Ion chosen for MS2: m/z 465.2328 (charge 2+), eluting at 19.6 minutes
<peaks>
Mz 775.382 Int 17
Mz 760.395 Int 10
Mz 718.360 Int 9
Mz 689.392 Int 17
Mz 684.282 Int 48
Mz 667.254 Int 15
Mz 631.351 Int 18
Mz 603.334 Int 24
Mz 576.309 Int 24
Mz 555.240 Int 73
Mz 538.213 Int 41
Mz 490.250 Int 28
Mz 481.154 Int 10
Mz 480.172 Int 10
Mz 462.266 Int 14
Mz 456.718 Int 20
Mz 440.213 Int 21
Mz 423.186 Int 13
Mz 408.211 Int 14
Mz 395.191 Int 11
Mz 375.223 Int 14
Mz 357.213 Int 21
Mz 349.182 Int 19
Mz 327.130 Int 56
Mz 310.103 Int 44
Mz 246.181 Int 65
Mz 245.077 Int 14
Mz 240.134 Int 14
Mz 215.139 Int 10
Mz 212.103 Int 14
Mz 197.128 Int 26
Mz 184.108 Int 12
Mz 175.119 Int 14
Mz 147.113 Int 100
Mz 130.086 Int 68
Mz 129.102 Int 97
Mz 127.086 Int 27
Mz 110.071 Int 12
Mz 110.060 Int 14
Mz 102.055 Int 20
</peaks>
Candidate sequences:
1. NPDIDEVK | 0.70
2. something unlisted | 0.30
Neutral mass: 928.451 Da
Assigned peaks: imm. E (102.055), y1-18 (129.102), y1-17 (130.086), y1 (147.113), a2 (184.108), b2 (212.103), int. DE (245.077), y2 (246.181), b3-17 (310.103), b3 (327.130), y3-18 (357.213), y3 (375.223), y7^2 (408.211), b4-17 (423.186), b4 (440.213), parent-17^2 (456.718), y4 (490.250), b5-17 (538.213), b5 (555.240), y5 (603.334), b6-17 (667.254), b6 (684.282), y6 (718.360)

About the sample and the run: Sample organism: Homo sapiens. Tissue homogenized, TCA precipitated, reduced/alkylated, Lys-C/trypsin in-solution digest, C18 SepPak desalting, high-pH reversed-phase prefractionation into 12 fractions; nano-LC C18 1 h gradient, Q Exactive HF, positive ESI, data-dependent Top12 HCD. Digestion of the proteins employed trypsin. Fragmented by HCD.